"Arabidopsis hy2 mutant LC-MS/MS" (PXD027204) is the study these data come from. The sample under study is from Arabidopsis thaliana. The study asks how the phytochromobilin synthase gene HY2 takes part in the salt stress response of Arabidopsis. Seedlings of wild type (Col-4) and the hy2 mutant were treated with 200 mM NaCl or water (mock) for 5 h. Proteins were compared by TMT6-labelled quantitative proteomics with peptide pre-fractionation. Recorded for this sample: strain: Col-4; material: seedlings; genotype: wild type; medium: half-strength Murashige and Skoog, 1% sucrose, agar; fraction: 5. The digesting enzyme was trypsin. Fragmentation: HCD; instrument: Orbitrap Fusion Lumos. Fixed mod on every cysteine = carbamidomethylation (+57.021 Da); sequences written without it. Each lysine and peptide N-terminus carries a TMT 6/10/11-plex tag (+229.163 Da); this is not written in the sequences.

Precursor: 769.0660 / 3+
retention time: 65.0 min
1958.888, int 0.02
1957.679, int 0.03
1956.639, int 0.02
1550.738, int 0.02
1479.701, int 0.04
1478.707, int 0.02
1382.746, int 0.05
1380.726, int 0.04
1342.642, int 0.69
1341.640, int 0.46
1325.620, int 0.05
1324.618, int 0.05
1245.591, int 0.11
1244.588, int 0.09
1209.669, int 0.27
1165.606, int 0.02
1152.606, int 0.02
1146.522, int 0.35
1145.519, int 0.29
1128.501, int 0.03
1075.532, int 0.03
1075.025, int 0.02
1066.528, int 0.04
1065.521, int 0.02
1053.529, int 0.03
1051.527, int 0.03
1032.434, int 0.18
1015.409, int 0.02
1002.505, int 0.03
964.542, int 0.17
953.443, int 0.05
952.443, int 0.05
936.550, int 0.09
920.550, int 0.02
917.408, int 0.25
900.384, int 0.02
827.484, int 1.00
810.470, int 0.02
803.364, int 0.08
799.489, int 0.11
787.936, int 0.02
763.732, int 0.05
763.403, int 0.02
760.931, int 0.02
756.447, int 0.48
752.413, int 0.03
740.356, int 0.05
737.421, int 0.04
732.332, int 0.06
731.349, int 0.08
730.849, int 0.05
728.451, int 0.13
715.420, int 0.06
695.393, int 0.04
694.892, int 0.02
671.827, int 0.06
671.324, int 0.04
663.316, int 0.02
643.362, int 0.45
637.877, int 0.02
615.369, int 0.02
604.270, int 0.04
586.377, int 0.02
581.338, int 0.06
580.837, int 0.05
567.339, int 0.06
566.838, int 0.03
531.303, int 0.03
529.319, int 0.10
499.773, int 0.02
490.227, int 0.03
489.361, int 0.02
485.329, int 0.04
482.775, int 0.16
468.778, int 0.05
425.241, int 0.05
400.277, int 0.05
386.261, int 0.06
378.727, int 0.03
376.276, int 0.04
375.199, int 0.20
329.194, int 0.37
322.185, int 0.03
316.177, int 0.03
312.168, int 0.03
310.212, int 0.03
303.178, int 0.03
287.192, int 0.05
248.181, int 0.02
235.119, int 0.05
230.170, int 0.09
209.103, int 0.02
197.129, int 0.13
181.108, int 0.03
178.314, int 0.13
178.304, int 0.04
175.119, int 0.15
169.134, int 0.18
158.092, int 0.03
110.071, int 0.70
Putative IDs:
* GLENLAHPVLDNAQNDAER, probability 99%
Modified residues: only the fixed ones | Precursor mass error: +4.4 ppm | Share of listed intensity explained: 77% | Bonds covered: 17 of 18 | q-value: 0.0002 | Observed mass: 2304.176 Da | Order not fixed by the main ion series: A17-E18
Annotated peaks: y1 at 175.119; y3 at 375.199; y4 at 490.227; y5 at 604.270; y6 at 732.332; y7 at 803.364; y8 at 917.408; y9 at 1032.434; y10 at 1145.519; y11 at 1244.588; y12 at 1341.640; y12++ at 671.324; y13 at 1478.707; b1 at 287.192; b2 at 400.277; b3 at 529.319; b4 at 643.362; b5 at 756.447; b6 at 827.484; b7 at 964.542; b7++ at 482.775; b8++ at 531.303; b9++ at 580.837; b11++ at 694.892; y1-NH3 at 158.092; y8-NH3 at 900.384; y9-NH3 at 1015.409; y10-NH3 at 1128.501; y12-NH3 at 1324.618; y13-H2O++ at 730.849; a4 at 615.369; a5 at 728.451; a6 at 799.489; a7 at 936.550; internal PV-CO at 169.134; internal AH-CO at 181.108; internal PV at 197.129; internal AH at 209.103; internal HP at 235.119; internal PVL at 310.212; internal LAH at 322.185; internal PVLD at 425.241; imm H at 110.071; whole tag at 230.170; b9++ M+1 at 581.338; y13-H2O++ M+1 at 731.349; y10 M+1 at 1146.522; y11 M+1 at 1245.591; y12-NH3 M+1 at 1325.620; y12 M+1 at 1342.642